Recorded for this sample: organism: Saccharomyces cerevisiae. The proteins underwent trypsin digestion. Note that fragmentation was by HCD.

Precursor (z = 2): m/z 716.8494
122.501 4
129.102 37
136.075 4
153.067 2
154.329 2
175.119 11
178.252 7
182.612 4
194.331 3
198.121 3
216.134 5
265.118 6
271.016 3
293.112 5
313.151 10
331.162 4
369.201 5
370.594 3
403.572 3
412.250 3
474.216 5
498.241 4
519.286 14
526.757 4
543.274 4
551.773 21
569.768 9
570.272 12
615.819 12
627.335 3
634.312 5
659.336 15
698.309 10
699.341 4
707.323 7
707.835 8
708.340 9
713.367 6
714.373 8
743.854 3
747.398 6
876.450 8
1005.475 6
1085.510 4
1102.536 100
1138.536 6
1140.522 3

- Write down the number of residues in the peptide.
  Number of residues: 12.

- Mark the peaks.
  175.119 is y1; 216.134 is int. SK; 313.151 is b3-18; 331.162 is b3; 519.286 is y4; 551.773 is y9^2; 615.819 is y10^2; 634.312 is y5; 659.336 is y11^2; 707.835 is prec-18^2; 708.340 is prec-17^2; 747.398 is y6; 876.450 is y7; 1005.475 is y8; 1085.510 is y9-17; 1102.536 is y9

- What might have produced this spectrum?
  DSKPEELDSKER (0.99)

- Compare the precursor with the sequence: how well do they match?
  Since the calculated m/z is 716.8494, the error works out to +0.1 ppm.